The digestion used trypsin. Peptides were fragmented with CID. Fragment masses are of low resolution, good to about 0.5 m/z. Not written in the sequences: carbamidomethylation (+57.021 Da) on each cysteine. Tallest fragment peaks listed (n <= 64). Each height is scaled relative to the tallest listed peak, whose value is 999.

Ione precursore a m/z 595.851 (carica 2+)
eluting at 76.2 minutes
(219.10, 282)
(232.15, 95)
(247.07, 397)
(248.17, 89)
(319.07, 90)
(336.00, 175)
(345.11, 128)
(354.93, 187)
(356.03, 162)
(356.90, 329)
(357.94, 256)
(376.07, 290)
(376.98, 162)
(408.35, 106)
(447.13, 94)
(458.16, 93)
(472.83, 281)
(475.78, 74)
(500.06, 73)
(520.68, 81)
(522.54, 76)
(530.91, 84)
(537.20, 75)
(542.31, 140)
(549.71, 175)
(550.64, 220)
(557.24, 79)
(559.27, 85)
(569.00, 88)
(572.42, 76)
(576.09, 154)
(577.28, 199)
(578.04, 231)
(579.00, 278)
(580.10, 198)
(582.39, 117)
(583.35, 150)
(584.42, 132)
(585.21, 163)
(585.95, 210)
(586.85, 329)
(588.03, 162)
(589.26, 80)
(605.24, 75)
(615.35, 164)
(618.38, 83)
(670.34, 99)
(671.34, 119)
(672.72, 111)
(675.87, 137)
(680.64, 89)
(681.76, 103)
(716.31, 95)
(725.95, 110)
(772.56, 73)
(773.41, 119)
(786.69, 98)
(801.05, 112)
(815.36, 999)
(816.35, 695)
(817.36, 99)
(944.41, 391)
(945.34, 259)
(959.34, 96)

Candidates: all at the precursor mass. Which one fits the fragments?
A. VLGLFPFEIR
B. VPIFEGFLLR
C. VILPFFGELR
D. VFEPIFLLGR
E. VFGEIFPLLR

Select D (VFEPIFLLGR). Matching the b and y ions to the spectrum gives 0 for A, 2 for B, 0 for C, 12 for D and 3 for E.

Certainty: 0.99
Assigned peaks:
- y2, 232.15
- y3, 345.11
- y4, 458.16
- y5, 605.24
- y7, 815.36
- y7^2, 408.35
- y8, 944.41
- y8^2, 472.83
- b2, 247.07
- b3, 376.07
- b8, 959.34
- y9-H2O^2, 537.20
- a2, 219.10
- p-H2O^2, 586.85
- y8 M+1, 945.34